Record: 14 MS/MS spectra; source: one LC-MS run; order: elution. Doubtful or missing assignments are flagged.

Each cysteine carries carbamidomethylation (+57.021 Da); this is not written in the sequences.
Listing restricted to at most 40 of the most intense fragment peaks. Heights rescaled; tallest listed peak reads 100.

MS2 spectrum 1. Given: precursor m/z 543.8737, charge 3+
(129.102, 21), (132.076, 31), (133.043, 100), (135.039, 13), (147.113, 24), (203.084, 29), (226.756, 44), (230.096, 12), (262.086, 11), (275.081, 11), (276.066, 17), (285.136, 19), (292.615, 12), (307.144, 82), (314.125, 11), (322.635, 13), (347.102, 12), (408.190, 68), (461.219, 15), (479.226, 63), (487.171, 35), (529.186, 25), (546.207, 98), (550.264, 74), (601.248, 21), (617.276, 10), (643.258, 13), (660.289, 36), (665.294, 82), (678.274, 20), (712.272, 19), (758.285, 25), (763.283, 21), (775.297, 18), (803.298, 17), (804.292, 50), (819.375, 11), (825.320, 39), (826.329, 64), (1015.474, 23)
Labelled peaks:
y1 +K: 147.113
y2 +C: 307.144
y3 +T: 408.190
y4 +A: 479.226
y5 +A: 550.264
y6 +D: 665.294
y7 +C: 825.320
b2 +NC: 275.081
b4 +RD: 546.207
b5 +P: 643.258
b6 +C: 803.298
y1-18: 129.102
y4-18: 461.219
b4-17: 529.186
a6: 775.297
int TC: 262.086
int CD: 276.066
int CDA: 347.102
C(cam) immonium: 133.043
y7 isotope: 826.329
Call: NCRDPCCDAATCK via the M+2 peak - confident
Modifications: only the fixed ones
Calculated mass: 1626.6007 Da

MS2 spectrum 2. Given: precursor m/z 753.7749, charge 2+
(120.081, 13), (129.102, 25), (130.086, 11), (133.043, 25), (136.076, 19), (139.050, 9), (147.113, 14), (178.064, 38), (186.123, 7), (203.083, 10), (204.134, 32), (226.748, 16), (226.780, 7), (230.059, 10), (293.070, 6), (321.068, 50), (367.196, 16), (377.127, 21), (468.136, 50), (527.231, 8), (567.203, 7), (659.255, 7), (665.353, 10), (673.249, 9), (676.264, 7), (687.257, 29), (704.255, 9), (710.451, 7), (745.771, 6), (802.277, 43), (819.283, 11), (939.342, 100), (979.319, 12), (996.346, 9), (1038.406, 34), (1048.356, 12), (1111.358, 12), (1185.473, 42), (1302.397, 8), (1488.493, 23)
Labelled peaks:
y1 +K: 147.113
y2 +G: 204.134
y3 +Y: 367.196
y4 +C: 527.231
y5 +C: 687.257
y6 +D: 802.277
y7 +H: 939.342
y8 +V: 1038.406
y9 +F: 1185.473
y10^2+ +C: 673.249
b2 +CC: 321.068
b3 +F: 468.136
b4 +V: 567.203
b5 +H: 704.255
b6 +D: 819.283
b7 +C: 979.319
b9 +CY: 1302.397
y1-18: 129.102
y1-17: 130.086
y2-18: 186.123
a1: 133.043
a2: 293.070
a5: 676.264
F immonium: 120.081
Y immonium: 136.076
Call: CCFVHDCCYGK via the M+1 peak - confident
Modifications: only the fixed ones
Calculated mass: 1504.5356 Da

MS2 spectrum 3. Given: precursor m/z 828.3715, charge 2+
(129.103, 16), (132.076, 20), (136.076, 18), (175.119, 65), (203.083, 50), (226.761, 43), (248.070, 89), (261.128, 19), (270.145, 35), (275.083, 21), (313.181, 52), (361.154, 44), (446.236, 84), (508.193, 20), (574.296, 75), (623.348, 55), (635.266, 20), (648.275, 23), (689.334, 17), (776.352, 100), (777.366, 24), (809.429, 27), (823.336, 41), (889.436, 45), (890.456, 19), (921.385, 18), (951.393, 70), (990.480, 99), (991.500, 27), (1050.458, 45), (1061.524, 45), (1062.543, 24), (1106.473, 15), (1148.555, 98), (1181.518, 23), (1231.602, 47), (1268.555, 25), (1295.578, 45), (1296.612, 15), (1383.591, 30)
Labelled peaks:
y1 +R: 175.119
y4 +PSS: 446.236
y7 +SNE: 776.352
y8 +I: 889.436
y9 +T: 990.480
y10 +A: 1061.524
y11 +S: 1148.555
y12 +M[+15.9949]: 1295.578
b2 +SC: 248.070
b3 +I: 361.154
b4 +M[+15.9949]: 508.193
int IM[+15.9949]: 261.128
Call: SCIM[+15.9949]SATISNEPSSR - confident
Modifications: oxidation on M4
Calculated mass: 1654.7291 Da
Source protein: BATXSVMPII7 (A0A1L8D649)
Location: 351-365
Peptide ends: one end was not made by the enzyme

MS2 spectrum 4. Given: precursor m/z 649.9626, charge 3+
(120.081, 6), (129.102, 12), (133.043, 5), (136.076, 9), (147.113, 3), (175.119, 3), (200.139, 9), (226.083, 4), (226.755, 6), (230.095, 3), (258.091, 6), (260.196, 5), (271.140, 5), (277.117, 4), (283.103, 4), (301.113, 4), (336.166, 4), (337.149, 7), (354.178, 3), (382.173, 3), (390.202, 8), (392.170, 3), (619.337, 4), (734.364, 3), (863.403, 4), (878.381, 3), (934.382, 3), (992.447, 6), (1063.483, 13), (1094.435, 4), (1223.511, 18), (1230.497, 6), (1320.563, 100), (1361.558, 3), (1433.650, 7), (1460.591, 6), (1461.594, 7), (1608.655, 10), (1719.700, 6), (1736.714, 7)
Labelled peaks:
y1 +R: 175.119
y3 +CG: 392.170
y5 +VK: 619.337
y6 +D: 734.364
y7 +E: 863.403
y8 +E: 992.447
y9 +A: 1063.483
y10 +C: 1223.511
y11 +P: 1320.563
y12 +I: 1433.650
b3 +ENG: 301.113
b2-18: 226.083
b3-18: 283.103
b4-18: 382.173
int PC-28: 230.095
int PC: 258.091
int NGV: 271.140
C(cam) immonium: 133.043
Call: ENGVNIPCAEEDVKCGR via the M+1 peak - confident
Modifications: only the fixed ones
Calculated mass: 1945.8622 Da
Source protein: Snake venom metalloproteinase (A0A1L8D691)
Location: 543-559

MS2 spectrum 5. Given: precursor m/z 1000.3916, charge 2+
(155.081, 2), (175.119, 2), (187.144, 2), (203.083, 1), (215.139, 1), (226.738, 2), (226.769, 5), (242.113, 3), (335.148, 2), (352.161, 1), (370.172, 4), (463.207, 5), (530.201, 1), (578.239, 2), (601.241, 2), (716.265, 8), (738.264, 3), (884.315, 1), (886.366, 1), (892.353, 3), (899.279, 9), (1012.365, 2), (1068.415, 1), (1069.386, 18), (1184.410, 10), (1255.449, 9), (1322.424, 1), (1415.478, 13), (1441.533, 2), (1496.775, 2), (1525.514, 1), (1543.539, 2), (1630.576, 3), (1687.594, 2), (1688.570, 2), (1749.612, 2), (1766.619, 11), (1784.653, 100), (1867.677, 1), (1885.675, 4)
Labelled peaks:
y1 +R: 175.119
y2 +C: 335.148
y6: 899.279
y7 +L: 1012.365
y8 +G: 1069.386
y9 +D: 1184.410
y10 +A: 1255.449
y11 +C: 1415.478
y12 +Q: 1543.539
y13 +S: 1630.576
y14 +G: 1687.594
y15 +P: 1784.653
y16 +T: 1885.675
b2 +LT: 215.139
y12-18: 1525.514
y15-18: 1766.619
y15-17^2+: 884.315
y16-18: 1867.677
a2: 187.144
int PG: 155.081
int PGS: 242.113
int PGSQ: 370.172
int PGSQC: 530.201
int PGSQCA: 601.241
Call: LTPGSQCADGLCCDQ[+0.9840]CR via the M+1 peak - fairly confident
Modifications: deamidation on Q15
Calculated mass: 1997.7700 Da

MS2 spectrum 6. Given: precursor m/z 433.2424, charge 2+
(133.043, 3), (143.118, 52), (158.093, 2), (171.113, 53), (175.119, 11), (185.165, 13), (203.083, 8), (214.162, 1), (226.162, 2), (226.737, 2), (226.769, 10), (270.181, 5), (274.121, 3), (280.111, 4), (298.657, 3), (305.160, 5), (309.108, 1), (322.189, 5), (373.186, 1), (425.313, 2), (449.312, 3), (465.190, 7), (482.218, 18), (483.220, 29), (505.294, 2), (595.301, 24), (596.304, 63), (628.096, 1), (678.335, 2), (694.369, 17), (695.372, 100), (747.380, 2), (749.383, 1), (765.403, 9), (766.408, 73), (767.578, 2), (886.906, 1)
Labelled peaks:
y1 +R: 175.119
y2 +F: 322.189
y3 +C: 482.218
y4 +I: 595.301
y5 +V: 694.369
y6 +A: 765.403
b2 +VA: 171.113
b3 +V: 270.181
y1-17: 158.093
y2-17: 305.160
y3-17: 465.190
a2: 143.118
C(cam) immonium: 133.043
y4 isotope: 596.304
y5 isotope: 695.372
y6 isotope: 766.408
Call: VAVICFR via the M+1 peak - confident
Modifications: only the fixed ones
Calculated mass: 863.4687 Da
Source protein: BATXPLA5 (A0A1L8D602)
Location: 107-113

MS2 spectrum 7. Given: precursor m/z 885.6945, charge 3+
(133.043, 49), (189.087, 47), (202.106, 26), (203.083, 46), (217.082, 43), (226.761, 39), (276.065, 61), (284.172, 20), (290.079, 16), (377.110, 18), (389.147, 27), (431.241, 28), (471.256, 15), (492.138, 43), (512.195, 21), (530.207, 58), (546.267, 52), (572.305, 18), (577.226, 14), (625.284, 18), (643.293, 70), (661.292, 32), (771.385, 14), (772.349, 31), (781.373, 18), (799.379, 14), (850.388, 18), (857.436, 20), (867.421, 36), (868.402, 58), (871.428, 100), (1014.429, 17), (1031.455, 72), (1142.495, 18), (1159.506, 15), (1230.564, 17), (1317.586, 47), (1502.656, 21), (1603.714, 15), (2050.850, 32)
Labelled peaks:
y2 +HK: 284.172
y3 +F: 431.241
y4 +D: 546.267
y5 +D: 661.292
y7 +PL: 871.428
y8 +C: 1031.455
y9 +Q: 1159.506
y10 +A: 1230.564
y11 +S: 1317.586
y13 +GQ: 1502.656
y14 +T: 1603.714
y18: 2050.850
b2 +SE: 217.082
b3 +C: 377.110
b4 +D: 492.138
y5-18: 643.293
y8-17: 1014.429
y9-17: 1142.495
a2: 189.087
int CD: 276.065
int EC: 290.079
int CDI: 389.147
C(cam) immonium: 133.043
Call: SECDIAESCTGQSAQCPLDDFHK - leaning

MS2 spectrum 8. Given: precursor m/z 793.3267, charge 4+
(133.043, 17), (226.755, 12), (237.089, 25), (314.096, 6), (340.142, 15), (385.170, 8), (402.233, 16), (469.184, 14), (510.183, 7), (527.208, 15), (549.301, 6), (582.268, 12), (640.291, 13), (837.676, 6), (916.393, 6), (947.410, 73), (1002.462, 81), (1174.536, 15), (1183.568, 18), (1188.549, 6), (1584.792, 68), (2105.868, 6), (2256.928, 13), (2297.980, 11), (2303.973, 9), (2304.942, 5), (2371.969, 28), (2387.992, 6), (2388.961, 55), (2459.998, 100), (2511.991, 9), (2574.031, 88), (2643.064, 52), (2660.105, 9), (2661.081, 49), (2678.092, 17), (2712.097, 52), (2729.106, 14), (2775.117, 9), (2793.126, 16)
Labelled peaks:
y2 +MS: 237.089
b3 +MAH: 340.142
b4 +E: 469.184
b5 +L: 582.268
b8 +GYN: 916.393
b21: 2388.961
b22 +A: 2459.998
b23 +N: 2574.031
b24 +S: 2661.081
b24-18: 2643.064
C(cam) immonium: 133.043
Call: MAHELGYNLGIDHDRDSCSCGANSCIMS - fairly confident
Modifications: only the fixed ones
Calculated mass: 3169.2780 Da
Source protein: BATXSVMPII5 (A0A1L8D675)
Location: 328-355
Peptide ends: one end was not made by the enzyme

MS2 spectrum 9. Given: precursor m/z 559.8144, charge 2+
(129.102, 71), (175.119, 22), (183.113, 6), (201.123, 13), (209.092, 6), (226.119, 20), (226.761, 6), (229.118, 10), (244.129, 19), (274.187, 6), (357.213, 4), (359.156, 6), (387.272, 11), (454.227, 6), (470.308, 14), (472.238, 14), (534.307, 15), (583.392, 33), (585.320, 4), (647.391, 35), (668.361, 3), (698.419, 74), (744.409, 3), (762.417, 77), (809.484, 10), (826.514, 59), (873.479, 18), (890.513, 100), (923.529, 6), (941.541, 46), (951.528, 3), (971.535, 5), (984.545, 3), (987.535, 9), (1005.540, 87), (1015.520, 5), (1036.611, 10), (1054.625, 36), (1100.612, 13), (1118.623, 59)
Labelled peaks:
y1 +R: 175.119
y2 +V: 274.187
y3 +L: 387.272
y4 +M[+15.9949]: 534.307
y5 +L: 647.391
y6 +D: 762.417
y7 +K: 890.513
y8 +D: 1005.540
b2 +LD: 229.118
b3 +K: 357.213
b4 +D: 472.238
b5 +L: 585.320
y4-64: 470.308
y5-64: 583.392
y6-64: 698.419
y6-18: 744.409
y7-64: 826.514
y7-17: 873.479
y8-64: 941.541
y8-18: 987.535
b4-18: 454.227
b6-64: 668.361
a2: 201.123
precursor: 1118.623
int DK: 244.129
int DKD: 359.156
Call: LDKDLM[+15.9949]LVR - confident
Modifications: oxidation on M6
Calculated mass: 1117.6165 Da
Peptide ends: one end was not made by the enzyme

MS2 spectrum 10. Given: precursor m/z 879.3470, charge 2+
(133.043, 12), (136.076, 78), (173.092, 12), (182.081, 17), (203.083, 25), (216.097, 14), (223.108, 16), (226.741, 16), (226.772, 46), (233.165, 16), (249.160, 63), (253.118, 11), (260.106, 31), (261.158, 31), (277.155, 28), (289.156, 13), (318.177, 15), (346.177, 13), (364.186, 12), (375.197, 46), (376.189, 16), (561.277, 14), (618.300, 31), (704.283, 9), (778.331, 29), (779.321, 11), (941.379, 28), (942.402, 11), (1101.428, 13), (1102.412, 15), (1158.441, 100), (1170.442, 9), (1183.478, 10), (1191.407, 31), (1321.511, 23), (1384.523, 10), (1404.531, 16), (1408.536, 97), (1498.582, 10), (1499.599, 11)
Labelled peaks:
y1 +Y: 182.081
y2 +A: 253.118
y6: 704.283
y10: 1183.478
y12 +SN: 1384.523
y13 +N: 1498.582
b2 +VC: 260.106
b10: 1191.407
b12 +VN: 1404.531
C(cam) immonium: 133.043
Y immonium: 136.076
Call: VCNSNGYCVDVNTAY, carrying a sodium ion in place of a proton (+21.982 Da) at an undetermined site - fairly confident
Source protein: Snake venom metalloproteinase (A0A1L8D646)
Location: 596-610

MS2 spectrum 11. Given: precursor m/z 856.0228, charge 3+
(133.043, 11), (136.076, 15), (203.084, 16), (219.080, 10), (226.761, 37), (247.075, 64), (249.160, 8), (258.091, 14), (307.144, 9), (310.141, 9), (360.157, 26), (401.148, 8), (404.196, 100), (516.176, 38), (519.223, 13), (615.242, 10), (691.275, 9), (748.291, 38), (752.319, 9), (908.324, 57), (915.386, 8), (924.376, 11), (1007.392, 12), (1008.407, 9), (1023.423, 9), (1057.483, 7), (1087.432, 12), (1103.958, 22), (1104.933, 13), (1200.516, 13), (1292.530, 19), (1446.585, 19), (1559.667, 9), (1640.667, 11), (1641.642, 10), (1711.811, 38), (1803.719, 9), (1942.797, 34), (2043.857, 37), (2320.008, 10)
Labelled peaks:
y2 +CK: 307.144
y3 +P: 404.196
y4 +D: 519.223
y6 +GD: 691.275
y7 +G: 748.291
y8 +C: 908.324
y9 +V: 1007.392
y12 +GDI: 1292.530
y17: 1942.797
y18 +T: 2043.857
y19^2+ +Y: 1103.958
y20 +I: 2320.008
b2 +MD: 247.075
b3 +I: 360.157
b12: 1446.585
b13 +I: 1559.667
a2: 219.080
int PC: 258.091
C(cam) immonium: 133.043
Y immonium: 136.076
Call: MDIYTYSREN[+0.9840]GDIVCGGDDPCK - fairly confident
Modifications: deamidation on N10
Calculated mass: 2565.0458 Da
Source protein: BATXPLA5 (A0A1L8D602)
Location: 77-98

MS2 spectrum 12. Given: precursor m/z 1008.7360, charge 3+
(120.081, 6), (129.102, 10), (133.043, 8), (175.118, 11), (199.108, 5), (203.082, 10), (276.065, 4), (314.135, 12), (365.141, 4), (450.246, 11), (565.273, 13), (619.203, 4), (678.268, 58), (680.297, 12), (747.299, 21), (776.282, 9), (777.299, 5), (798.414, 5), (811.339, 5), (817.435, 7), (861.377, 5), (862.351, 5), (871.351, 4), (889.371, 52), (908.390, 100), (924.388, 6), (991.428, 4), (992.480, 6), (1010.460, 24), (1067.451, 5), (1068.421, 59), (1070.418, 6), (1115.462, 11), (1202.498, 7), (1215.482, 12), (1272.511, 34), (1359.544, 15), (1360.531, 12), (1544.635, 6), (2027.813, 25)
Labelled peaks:
y1 +R: 175.118
y3 +FQ: 450.246
y4 +D: 565.273
y5 +D: 680.297
y6 +M: 811.339
y7 +P: 908.390
y8 +C: 1068.421
y9 +F: 1215.482
y10 +G: 1272.511
y11 +S: 1359.544
y13 +GQ: 1544.635
b7: 776.282
b8 +L: 889.371
b8-18: 871.351
a8: 861.377
int DC: 276.065
F immonium: 120.081
C(cam) immonium: 133.043
Call: AAKDDCDLP[+15.9949]ESCTGQSGFCPMDDFQR via the M+1 peak - confident
Modifications: oxidation on P9
Calculated mass: 3022.1838 Da
Source protein: Snake venom metalloproteinase (A0A1L8D646)
Location: 464-489

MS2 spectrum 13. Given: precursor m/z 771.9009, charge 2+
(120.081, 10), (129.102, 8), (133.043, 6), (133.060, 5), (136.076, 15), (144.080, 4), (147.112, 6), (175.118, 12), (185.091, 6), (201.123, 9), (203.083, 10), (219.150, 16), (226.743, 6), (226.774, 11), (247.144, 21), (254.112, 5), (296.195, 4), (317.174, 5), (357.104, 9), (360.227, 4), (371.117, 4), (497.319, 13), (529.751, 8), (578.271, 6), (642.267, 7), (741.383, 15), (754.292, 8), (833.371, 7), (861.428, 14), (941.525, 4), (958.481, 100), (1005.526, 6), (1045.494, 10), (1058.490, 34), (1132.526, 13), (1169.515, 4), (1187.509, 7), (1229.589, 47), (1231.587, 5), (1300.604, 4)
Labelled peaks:
y1 +R: 175.118
y5: 578.271
y8 +PSV: 861.428
y9 +P: 958.481
y10 +S: 1045.494
y11 +S: 1132.526
y12 +P: 1229.589
b2 +LS: 201.123
b3-18: 296.195
int PS: 185.091
C(cam) immonium: 133.043
Call: LSLPSSPPSVGSVCR - confident
Modifications: only the fixed ones
Calculated mass: 1541.7872 Da
Peptide ends: one end was not made by the enzyme

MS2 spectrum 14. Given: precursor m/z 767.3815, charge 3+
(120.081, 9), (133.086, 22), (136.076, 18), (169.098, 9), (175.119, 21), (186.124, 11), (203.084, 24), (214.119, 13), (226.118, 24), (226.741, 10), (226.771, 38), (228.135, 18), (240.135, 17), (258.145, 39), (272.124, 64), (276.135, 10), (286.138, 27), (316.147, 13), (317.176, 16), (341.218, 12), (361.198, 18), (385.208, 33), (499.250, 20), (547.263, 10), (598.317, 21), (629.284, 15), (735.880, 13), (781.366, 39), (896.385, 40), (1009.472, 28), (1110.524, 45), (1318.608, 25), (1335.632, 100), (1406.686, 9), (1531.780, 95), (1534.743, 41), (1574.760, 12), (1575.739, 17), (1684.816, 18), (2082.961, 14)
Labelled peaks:
y1 +R: 175.119
y2 +W: 361.198
y4 +GE: 547.263
y6 +SF: 781.366
y7 +D: 896.385
y8 +L: 1009.472
y9 +T: 1110.524
y11 +PQ: 1335.632
y14 +PAA: 1574.760
b2 +[+43.0058]-DL: 272.124
b3 +I: 385.208
b4 +N: 499.250
b5 +V: 598.317
y11-17: 1318.608
y15-18: 1684.816
int PA: 169.098
int NV-28: 186.124
int NV: 214.119
int QP: 226.118
int IN: 228.135
int PAA: 240.135
int LDS: 316.147
int LIN: 341.218
F immonium: 120.081
Call: [+43.0058]-DLINVQPAAPQTLDSFGEWR - fairly confident
Modifications: carbamylation on the N-terminus
Calculated mass: 2299.1233 Da

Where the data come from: Pooled venom per species (30 µg) reduced, alkylated, FASP trypsin digestion, StageTip C18 desalting; 100 ng injected in triplicate on PepMap Neo C18 nanoLC, Orbitrap Exploris 480, positive DDA top-20 HCD. Conditions of this sample: material: venom (pooled per species); extract: in-solution tryptic digest (FASP); setting: wild-caught, Amazon rainforest. The sample was digested using trypsin. Recorded on Orbitrap Exploris 480.